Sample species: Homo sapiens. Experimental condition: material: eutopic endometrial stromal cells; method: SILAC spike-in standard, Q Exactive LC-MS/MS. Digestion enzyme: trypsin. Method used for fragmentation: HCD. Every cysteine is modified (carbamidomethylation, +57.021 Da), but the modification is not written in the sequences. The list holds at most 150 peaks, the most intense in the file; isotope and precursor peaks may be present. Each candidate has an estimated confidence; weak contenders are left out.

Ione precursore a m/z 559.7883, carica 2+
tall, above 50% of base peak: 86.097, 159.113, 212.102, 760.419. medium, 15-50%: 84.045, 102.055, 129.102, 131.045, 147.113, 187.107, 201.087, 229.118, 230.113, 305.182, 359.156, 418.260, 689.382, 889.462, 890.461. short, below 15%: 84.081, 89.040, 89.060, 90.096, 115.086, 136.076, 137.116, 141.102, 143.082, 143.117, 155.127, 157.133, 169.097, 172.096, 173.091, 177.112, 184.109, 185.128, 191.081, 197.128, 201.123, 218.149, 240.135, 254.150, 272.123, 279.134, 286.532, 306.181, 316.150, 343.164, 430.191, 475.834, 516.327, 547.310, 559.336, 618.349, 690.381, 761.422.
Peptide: [Carbamyl]-SVEAAAELSAK [99%]
Calculated mass: 1117.5615 Da | Protein match: Parathymosin (PTMS, P20962) | Neutral mass: 1117.562 Da | Order taken from the database: E7-L8
Annotated peaks: 147.113 y1, 218.149 y2, 305.182 y3, 547.310 y5, 618.349 y6, 689.382 y7, 760.419 y8, 889.462 y9, 131.045 b1, 230.113 b2, 359.156 b3, 430.191 b4, 129.102 y1-H2O, 201.123 y2-NH3, 212.102 b2-H2O, 115.086 int. AA-CO, 143.082 int. AA, 173.091 int. EA-CO, 201.087 int. EA, 229.118 int. VE, 272.123 int. EAA, 84.045 immonium E-H2O, 84.081 immonium K-NH3, 86.097 immonium L/I, 102.055 immonium E, 690.381 y7 13C, 761.422 y8 13C, 890.461 y9 13C